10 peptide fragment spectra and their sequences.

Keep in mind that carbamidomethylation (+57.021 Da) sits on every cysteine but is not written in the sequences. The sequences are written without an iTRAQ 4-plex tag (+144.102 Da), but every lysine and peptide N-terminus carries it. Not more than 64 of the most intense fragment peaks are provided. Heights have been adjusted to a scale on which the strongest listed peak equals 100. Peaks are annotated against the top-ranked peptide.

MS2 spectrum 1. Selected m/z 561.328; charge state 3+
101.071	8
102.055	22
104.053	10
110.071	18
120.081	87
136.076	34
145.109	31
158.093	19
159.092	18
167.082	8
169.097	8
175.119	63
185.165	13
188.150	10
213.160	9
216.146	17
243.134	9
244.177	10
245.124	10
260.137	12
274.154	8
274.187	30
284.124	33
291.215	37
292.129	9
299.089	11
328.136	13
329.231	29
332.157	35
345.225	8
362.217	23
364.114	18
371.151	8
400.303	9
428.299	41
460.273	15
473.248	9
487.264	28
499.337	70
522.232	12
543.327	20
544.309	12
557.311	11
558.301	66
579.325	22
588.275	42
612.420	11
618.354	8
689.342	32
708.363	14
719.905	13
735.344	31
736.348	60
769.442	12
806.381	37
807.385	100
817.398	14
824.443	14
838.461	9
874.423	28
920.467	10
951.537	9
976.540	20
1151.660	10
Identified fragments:
| m/z | ion |
|---|---|
| 120.081 | F immonium |
| 175.119 | y1+ |
| 145.109 | whole tag |
| 362.217 | y4++ |
| 102.055 | E immonium |
| 158.093 | y1-NH3+ |
| 719.905 | y11++ |
| 1151.660 | y8+ |
| 244.177 | b1+ |
| 951.537 | y6+ |
| 838.461 | y5+ |
| 345.225 | b2+ |
| 618.354 | b5+ |
Best candidate: VTSVSLLDKFER, confident, 99%
Intensity explained: 21% | Bond coverage: 8 of 11 | From protein: Coiled-coil domain-containing protein 81 (Ccdc81, Q9D5W4) | Protein's organism: Mus musculus

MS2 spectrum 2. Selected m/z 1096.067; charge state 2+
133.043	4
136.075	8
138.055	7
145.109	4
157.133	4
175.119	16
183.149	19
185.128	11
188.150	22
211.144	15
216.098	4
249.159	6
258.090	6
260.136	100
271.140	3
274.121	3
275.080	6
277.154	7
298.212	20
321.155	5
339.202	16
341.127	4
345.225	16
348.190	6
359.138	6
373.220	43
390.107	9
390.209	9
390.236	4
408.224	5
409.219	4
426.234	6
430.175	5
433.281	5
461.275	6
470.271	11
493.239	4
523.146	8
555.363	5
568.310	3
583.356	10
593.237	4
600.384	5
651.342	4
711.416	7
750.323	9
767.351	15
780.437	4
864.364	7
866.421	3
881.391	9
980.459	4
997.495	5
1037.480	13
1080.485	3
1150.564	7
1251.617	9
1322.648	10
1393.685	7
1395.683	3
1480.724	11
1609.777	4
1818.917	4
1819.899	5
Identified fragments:
| m/z | ion |
|---|---|
| 260.136 | b1+ |
| 373.220 | b2+ |
| 183.149 | int. IP-CO |
| 345.225 | a2+ |
| 339.202 | int. PLQ |
| 175.119 | y1+ |
| 767.351 | y6+ |
| 211.144 | int. IP |
| 1037.480 | y9+ |
| 1480.724 | y14+ |
| 470.271 | b3+ |
| 583.356 | b4+ |
| 1322.648 | y12+ |
| 1251.617 | y11+ |
| 881.391 | y7+ |
| 750.323 | y6-NH3+ |
| 136.075 | Y immonium |
| 864.364 | y7-NH3+ |
| 1393.685 | y13+ |
| 1150.564 | y10+ |
| 711.416 | b5+ |
| 258.090 | int. PC |
| 426.234 | int. PLQS |
| 359.138 | int. PCT |
| 555.363 | a4+ |
| 321.155 | y2-NH3+ |
| 430.175 | int. PCTA |
| 780.437 | b6-H2O+ |
| 980.459 | y8+ |
| 409.219 | y3+ |
| 341.127 | int. PCT-H2O |
| 593.237 | int. PCTAY |
| 145.109 | whole tag |
| 133.043 | C(cam) immonium |
| 493.239 | y4-NH3+ |
| 216.098 | int. QS |
| 1818.917 | y17+ |
| 271.140 | int. GVN |
| 568.310 | int. PLQSAA |
Best candidate: DIPLQSAATLGVNPCTAYR, confident, 99%
Intensity explained: 72% | Bond coverage: 15 of 18 | From protein: Enoyl-[acyl-carrier-protein] reductase, mitochondrial (Mecr, Q9DCS3) | Protein's organism: Mus musculus

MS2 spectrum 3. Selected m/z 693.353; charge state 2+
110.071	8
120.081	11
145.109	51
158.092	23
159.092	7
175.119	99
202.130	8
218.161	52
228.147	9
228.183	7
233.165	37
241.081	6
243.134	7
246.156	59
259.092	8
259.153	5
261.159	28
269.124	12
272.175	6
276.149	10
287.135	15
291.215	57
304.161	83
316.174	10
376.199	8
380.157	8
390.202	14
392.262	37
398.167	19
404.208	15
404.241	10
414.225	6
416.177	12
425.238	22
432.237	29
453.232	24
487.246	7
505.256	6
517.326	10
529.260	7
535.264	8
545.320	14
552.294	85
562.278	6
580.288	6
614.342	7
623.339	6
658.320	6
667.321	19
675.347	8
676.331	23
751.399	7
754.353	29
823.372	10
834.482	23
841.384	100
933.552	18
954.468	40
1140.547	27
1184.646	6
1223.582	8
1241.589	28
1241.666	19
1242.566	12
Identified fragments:
| m/z | ion |
|---|---|
| 841.384 | y6+ |
| 552.294 | y3+ |
| 246.156 | b1+ |
| 291.215 | y1+ |
| 218.161 | a1+ |
| 145.109 | whole tag |
| 954.468 | y7+ |
| 392.262 | y2+ |
| 754.353 | y5+ |
| 432.237 | b2+ |
| 1140.547 | y8+ |
| 667.321 | y4+ |
| 545.320 | b3+ |
| 823.372 | y6-H2O+ |
| 404.241 | a2+ |
| 517.326 | a3+ |
| 535.264 | y3-NH3+ |
| 159.092 | W immonium |
| 614.342 | b4-H2O+ |
| 414.225 | b2-H2O+ |
Best candidate: TWISSDCTK, confident, 99%
Intensity explained: 48% | Bond coverage: 8 of 8

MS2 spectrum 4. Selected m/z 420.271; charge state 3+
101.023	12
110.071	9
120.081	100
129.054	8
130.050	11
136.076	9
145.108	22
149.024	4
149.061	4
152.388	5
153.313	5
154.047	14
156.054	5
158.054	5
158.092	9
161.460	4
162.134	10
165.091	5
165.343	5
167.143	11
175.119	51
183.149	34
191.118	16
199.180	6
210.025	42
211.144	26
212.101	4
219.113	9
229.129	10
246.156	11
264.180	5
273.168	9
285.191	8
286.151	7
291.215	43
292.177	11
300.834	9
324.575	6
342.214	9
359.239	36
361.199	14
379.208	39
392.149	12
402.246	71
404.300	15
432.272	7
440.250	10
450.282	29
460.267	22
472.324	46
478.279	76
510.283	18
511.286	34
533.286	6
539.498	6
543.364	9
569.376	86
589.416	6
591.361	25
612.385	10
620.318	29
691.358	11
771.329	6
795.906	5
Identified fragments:
| m/z | ion |
|---|---|
| 120.081 | F immonium |
| 569.376 | y5+ |
| 478.279 | b3+ |
| 175.119 | y1+ |
| 472.324 | y4+ |
| 379.208 | b2+ |
| 359.239 | y3+ |
| 183.149 | int. PL-CO |
| 450.282 | a3+ |
| 211.144 | int. PL |
| 591.361 | b4+ |
| 460.267 | b3-H2O+ |
| 145.108 | whole tag |
| 361.199 | b2-H2O+ |
| 246.156 | y2+ |
| 292.177 | b1+ |
| 229.129 | y2-NH3+ |
| 158.092 | y1-NH3+ |
| 342.214 | y3-NH3+ |
| 285.191 | y5++ |
| 264.180 | a1+ |
Best candidate: FSVLVPLLAR, confident, 99%
Intensity explained: 56% | Bond coverage: 9 of 9 | From protein: Peroxisomal coenzyme A diphosphatase NUDT7 (Nudt7, Q99P30) | Protein's organism: Mus musculus

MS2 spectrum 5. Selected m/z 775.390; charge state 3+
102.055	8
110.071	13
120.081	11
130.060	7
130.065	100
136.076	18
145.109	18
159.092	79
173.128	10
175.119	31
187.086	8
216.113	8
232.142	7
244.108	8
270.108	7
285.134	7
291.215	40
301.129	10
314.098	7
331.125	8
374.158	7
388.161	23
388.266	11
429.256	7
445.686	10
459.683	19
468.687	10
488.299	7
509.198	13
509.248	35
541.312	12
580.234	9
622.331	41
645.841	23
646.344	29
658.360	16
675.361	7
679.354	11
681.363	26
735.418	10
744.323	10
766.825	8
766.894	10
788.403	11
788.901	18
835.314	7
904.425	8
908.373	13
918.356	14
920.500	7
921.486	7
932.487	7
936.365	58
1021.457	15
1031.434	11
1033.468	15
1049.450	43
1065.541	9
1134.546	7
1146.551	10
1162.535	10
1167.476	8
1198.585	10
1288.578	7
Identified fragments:
| m/z | ion |
|---|---|
| 622.331 | b4+ |
| 509.248 | b3+ |
| 175.119 | y1+ |
| 145.109 | whole tag |
| 136.076 | Y immonium |
| 1033.468 | y8+ |
| 110.071 | H immonium |
| 735.418 | b5+ |
| 1146.551 | y9+ |
| 1065.541 | b8+ |
| 102.055 | E immonium |
| 331.125 | int. SQD |
| 904.425 | y7+ |
| 232.142 | b1+ |
| 675.361 | y5+ |
| 932.487 | b7-H2O+ |
Best candidate: SYNILSQDLLEDNSHLYR, confident, 99%
Intensity explained: 23% | Bond coverage: 10 of 17 | From protein: Protein angel homolog 2 (Angel2, Q8K1C0) | Protein's organism: Mus musculus

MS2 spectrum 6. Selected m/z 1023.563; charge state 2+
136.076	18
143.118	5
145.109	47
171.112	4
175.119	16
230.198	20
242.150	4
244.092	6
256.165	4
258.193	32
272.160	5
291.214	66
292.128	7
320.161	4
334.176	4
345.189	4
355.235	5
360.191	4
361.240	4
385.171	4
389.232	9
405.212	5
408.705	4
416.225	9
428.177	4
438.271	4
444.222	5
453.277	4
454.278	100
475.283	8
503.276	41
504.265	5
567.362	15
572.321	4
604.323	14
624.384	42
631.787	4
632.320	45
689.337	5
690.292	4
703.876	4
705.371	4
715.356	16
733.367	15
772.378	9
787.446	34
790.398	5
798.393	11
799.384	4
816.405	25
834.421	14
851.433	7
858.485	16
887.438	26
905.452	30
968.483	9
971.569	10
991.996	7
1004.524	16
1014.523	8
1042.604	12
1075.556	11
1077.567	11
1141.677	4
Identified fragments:
| m/z | ion |
|---|---|
| 454.278 | y2+ |
| 291.214 | y1+ |
| 145.109 | whole tag |
| 632.320 | b4+ |
| 624.384 | y4+ |
| 503.276 | b3+ |
| 787.446 | y5+ |
| 258.193 | b1+ |
| 905.452 | b7+ |
| 887.438 | b7-H2O+ |
| 816.405 | b6-H2O+ |
| 230.198 | a1+ |
| 136.076 | Y immonium |
| 858.485 | y6+ |
| 715.356 | b5-H2O+ |
| 1004.524 | b8+ |
| 733.367 | b5+ |
| 567.362 | y3+ |
| 834.421 | b6+ |
| 604.323 | a4+ |
| 1042.604 | y8+ |
| 1075.556 | b9+ |
| 971.569 | y7+ |
| 389.232 | b2+ |
| 475.283 | a3+ |
| 292.128 | int. AYG |
| 244.092 | int. NE |
| 355.235 | int. AVAL |
| 272.160 | int. TAV |
| 405.212 | int. LAYG |
| 143.118 | int. AV-CO |
| 256.165 | int. ALA |
| 334.176 | int. YGI |
| 361.240 | a2+ |
| 171.112 | int. AV |
| 705.371 | a5+ |
| 242.150 | int. AVA |
| 1141.677 | y9+ |
Best candidate: LMNETTAVALAYGIYK, confident, 99%
Intensity explained: 83% | Bond coverage: 15 of 15

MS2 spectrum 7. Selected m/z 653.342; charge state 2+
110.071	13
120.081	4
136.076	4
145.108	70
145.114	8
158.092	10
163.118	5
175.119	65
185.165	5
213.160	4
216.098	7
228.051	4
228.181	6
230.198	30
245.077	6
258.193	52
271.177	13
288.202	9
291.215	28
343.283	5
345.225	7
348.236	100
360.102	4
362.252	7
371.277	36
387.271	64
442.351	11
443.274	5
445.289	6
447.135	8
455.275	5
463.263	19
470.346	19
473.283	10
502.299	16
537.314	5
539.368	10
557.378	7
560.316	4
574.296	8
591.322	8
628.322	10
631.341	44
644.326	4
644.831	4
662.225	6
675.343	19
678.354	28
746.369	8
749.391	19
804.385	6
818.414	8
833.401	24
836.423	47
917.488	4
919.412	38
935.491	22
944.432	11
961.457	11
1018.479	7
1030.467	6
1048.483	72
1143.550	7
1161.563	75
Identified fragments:
| m/z | ion |
|---|---|
| 1048.483 | y9+ |
| 145.108 | whole tag |
| 175.119 | y1+ |
| 387.271 | y3+ |
| 258.193 | b1+ |
| 631.341 | y5+ |
| 919.412 | b7+ |
| 230.198 | a1+ |
| 833.401 | y7+ |
| 675.343 | b5+ |
| 502.299 | y4+ |
| 271.177 | y2-NH3+ |
| 961.457 | y8+ |
| 944.432 | y8-NH3+ |
| 473.283 | b3+ |
| 158.092 | y1-NH3+ |
| 288.202 | y2+ |
| 746.369 | y6+ |
| 447.135 | int. SDED |
| 216.098 | int. SQ |
| 345.225 | b2+ |
| 1018.479 | b8+ |
| 804.385 | b6+ |
| 445.289 | a3+ |
| 245.077 | int. DE |
| 455.275 | b3-H2O+ |
| 185.165 | int. VI-CO |
| 213.160 | int. VI |
| 360.102 | int. DED |
| 644.831 | p-NH3++ |
| 560.316 | b4+ |
Best candidate: LSQSDEDVIR, confident, 99%
Intensity explained: 54% | Bond coverage: 9 of 9 | From protein: WD repeat-containing protein 26 (Wdr26, Q8C6G8) | Protein's organism: Mus musculus

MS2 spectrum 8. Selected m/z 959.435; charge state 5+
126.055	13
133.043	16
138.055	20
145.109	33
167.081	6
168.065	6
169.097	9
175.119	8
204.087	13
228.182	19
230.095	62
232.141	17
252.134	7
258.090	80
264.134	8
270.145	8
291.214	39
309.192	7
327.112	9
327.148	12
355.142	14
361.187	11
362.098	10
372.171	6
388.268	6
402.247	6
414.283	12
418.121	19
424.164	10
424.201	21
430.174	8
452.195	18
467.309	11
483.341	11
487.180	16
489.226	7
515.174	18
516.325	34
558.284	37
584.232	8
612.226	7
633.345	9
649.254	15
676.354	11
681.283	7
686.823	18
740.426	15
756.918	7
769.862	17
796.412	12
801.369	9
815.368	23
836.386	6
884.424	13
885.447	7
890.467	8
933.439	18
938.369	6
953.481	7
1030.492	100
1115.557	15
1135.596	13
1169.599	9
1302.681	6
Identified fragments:
| m/z | ion |
|---|---|
| 1030.492 | y7+ |
| 291.214 | y1+ |
| 558.284 | b7++ |
| 516.325 | y3+ |
| 145.109 | whole tag |
| 815.368 | b11++ |
| 418.121 | int. PCC |
| 933.439 | y6+ |
| 452.195 | int. PCPP |
| 515.174 | int. PCCP |
| 686.823 | b9++ |
| 232.141 | b1+ |
| 133.043 | C(cam) immonium |
| 740.426 | int. PCPLK |
| 649.254 | b4+ |
| 1115.557 | b7+ |
| 355.142 | int. CPP |
| 884.424 | int. PCCPPK |
| 467.309 | int. PPK |
| 483.341 | int. PLK |
| 676.354 | y4+ |
| 270.145 | int. PAT |
| 430.174 | int. CPAT |
| 252.134 | int. PAT-H2O |
| 612.226 | int. PCCPP |
| 756.918 | y10++ |
| 489.226 | b3+ |
| 1302.681 | y8+ |
| 836.386 | y5+ |
| 402.247 | y2-NH3+ |
Best candidate: SPCCPPKPCPCPPPCPCPCPATCPCPLKPPCCPQK, fairly confident, 90%
Intensity explained: 54% | Bond coverage: 14 of 34 | From protein: Sperm mitochondrial-associated cysteine-rich protein (Smcp, P15265) | Protein's organism: Mus musculus

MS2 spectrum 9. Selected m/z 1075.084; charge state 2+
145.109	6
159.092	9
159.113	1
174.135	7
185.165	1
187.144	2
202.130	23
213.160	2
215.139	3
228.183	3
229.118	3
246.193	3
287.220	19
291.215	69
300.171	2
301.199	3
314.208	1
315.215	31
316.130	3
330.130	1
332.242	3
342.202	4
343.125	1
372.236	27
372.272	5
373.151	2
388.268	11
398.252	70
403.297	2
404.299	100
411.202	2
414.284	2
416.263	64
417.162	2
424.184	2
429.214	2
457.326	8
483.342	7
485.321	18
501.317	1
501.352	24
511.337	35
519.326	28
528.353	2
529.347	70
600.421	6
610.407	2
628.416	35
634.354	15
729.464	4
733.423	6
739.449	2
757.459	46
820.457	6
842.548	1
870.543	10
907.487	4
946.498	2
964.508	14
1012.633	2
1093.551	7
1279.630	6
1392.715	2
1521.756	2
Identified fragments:
| m/z | ion |
|---|---|
| 404.299 | y2+ |
| 529.347 | b4+ |
| 398.252 | b3-H2O+ |
| 291.215 | y1+ |
| 416.263 | b3+ |
| 757.459 | b6+ |
| 511.337 | b4-H2O+ |
| 628.416 | b5+ |
| 315.215 | b2+ |
| 519.326 | y3+ |
| 501.352 | a4+ |
| 202.130 | b1+ |
| 287.220 | a2+ |
| 634.354 | y4+ |
| 964.508 | y8+ |
| 388.268 | a3+ |
| 870.543 | b7+ |
| 159.092 | W immonium |
| 174.135 | a1+ |
| 1093.551 | y9+ |
| 1279.630 | y10+ |
| 145.109 | whole tag |
| 600.421 | a5+ |
| 820.457 | y6+ |
| 733.423 | y5+ |
| 907.487 | y7+ |
| 729.464 | a6+ |
| 342.202 | int. LVE |
| 215.139 | int. LT |
| 316.130 | int. WE |
| 229.118 | int. VE |
| 300.171 | int. LW |
| 1392.715 | y11+ |
| 946.498 | y8-H2O+ |
| 187.144 | int. LT-CO |
| 429.214 | int. ELW |
| 373.151 | int. WEG |
| 739.449 | b6-H2O+ |
| 417.162 | int. SVDD |
| 1521.756 | y12+ |
| 610.407 | b5-H2O+ |
| 411.202 | int. ELW-H2O |
| 213.160 | int. LV |
| 314.208 | int. TLV |
| 185.165 | int. LV-CO |
| 842.548 | a7+ |
| 501.317 | y3-H2O+ |
| 330.130 | int. VDD |
Best candidate: GLTLVELWEGSSVDDIK, confident, 99%
Intensity explained: 90% | Bond coverage: 16 of 16

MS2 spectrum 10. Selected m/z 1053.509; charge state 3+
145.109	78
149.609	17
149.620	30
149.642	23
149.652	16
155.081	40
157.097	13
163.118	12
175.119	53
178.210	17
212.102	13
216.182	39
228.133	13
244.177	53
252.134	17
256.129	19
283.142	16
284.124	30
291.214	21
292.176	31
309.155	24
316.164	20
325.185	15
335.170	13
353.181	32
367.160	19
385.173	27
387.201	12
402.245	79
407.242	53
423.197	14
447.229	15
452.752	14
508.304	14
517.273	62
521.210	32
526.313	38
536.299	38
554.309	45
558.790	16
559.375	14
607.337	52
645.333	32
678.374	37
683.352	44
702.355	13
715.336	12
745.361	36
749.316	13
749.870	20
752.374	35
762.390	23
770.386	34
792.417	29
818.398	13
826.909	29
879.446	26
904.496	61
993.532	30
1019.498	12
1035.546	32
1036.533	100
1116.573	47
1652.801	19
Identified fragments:
| m/z | ion |
|---|---|
| 402.245 | y3+ |
| 145.109 | whole tag |
| 517.273 | y4+ |
| 904.496 | y6+ |
| 244.177 | b1+ |
| 407.242 | b2+ |
| 175.119 | y1+ |
| 1116.573 | y8+ |
| 554.309 | b3+ |
| 683.352 | b4+ |
| 155.081 | int. PG |
| 216.182 | a1+ |
| 526.313 | a3+ |
| 536.299 | b3-H2O+ |
| 752.374 | b5-H2O+ |
| 770.386 | b5+ |
| 353.181 | int. PPGT |
| 284.124 | int. PGE |
| 826.909 | y14++ |
| 385.173 | int. TPGE |
| 309.155 | int. PGPG |
| 749.870 | y12++ |
| 1652.801 | y14+ |
| 256.129 | int. PGT |
| 252.134 | int. PPG |
| 558.790 | y8++ |
| 423.197 | int. PGPGN |
| 452.752 | y6++ |
| 818.398 | y14-NH3++ |
| 228.133 | int. QV |
| 212.102 | int. NP |
| 715.336 | int. PDKDD |
Best candidate: VYFESPPGTPGETPGPGNNPDKDDQVR, fairly confident, 90%
Intensity explained: 59% | Bond coverage: 12 of 26 | From protein: Protein phosphatase 1 regulatory subunit 14 (Ppp1r14bl, Q14BX6) | Protein's organism: Mus musculus

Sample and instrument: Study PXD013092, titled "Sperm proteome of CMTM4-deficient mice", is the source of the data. Organism of origin: Mus musculus. Conditions of this sample: material: sperm; itraq mix: Cmtm4 knockout and wild type. Peptides were generated by digestion with trypsin. The instrument was Q Exactive.